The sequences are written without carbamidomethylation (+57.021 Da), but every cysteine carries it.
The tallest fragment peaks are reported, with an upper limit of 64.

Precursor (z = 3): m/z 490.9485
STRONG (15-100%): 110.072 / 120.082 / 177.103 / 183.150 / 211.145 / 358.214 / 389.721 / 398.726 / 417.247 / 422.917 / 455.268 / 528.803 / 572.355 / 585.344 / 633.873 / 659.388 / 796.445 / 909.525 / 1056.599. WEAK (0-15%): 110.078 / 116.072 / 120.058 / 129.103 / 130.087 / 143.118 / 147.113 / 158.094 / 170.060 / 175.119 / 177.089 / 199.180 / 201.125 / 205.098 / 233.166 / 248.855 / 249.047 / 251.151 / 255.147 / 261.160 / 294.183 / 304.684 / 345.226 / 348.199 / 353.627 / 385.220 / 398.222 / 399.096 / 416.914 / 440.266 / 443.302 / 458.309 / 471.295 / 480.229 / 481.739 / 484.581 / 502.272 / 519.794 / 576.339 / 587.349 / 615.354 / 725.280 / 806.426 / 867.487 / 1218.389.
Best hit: GFPLFLHSNLGLR
Probability correct: 99%
Modified residues: none
Molecular formula: C70H107N19O16
Monoisotopic mass: 1469.8143 Da
Precursor error: +6.3 ppm
Share of listed intensity explained: 83%
From protein: Bifunctional heparan sulfate N-deacetylase/N-sulfotransferase 2 (NDST2, P52849)
Position in protein: 186-198
Fragment annotation:
110.072 → immonium H
120.082 → immonium F
158.094 → y1-NH3
175.119 → y1
177.103 → a2
183.150 → PL-CO internal
205.098 → b2
211.145 → PL internal
233.166 → LF-CO internal
251.151 → LH internal
261.160 → LF internal
345.226 → y3
358.214 → FPL internal
389.721 → y7-H2O 2+
398.222 → FLH internal
398.726 → y7 2+
422.917 → y11 3+
455.268 → y8 2+
458.309 → y4
471.295 → PLFL internal
519.794 → y9-H2O 2+
528.803 → y9 2+
572.355 → y5
576.339 → y10-H2O 2+
585.344 → y10 2+
633.873 → y11 2+
659.388 → y6
796.445 → y7
909.525 → y8
1056.599 → y9

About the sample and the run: Source organism: Homo sapiens. Proteolysis: trypsin. Ion dissociation was performed by HCD.